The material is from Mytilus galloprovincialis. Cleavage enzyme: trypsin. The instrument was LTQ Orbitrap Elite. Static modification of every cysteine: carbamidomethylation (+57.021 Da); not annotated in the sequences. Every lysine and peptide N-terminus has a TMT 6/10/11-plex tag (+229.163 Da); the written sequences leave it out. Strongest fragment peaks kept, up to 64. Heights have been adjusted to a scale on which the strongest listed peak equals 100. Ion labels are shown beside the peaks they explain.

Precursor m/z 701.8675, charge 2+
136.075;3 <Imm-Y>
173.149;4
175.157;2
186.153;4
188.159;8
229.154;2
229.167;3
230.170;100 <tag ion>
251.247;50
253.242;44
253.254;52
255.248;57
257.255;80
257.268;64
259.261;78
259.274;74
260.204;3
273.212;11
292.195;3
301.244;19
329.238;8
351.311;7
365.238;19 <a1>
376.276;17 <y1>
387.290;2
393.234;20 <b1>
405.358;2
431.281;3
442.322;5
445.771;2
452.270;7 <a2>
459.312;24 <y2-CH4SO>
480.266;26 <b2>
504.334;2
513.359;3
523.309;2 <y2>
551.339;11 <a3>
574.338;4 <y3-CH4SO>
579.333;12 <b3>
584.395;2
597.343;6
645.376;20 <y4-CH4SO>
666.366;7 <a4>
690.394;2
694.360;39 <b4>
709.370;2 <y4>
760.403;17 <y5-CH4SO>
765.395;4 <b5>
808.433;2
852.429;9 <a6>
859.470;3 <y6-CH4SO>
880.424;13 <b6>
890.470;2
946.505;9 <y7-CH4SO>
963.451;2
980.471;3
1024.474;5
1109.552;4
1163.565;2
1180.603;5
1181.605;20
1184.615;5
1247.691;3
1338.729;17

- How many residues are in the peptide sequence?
  It contains 8 residues.

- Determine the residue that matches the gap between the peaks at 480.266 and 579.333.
  Delta = 99.067; match: valine (V) (residue mass 99.068).

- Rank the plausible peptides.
    YSVN[Deamidated]ADM[Oxidation]K, probability 0.99

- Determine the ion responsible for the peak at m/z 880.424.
  Ion: b6. m/z: 880.424. Corresponds to the first 6 residues (YSVNAD), charge 1+.

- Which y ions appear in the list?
  y1, y2 and y4.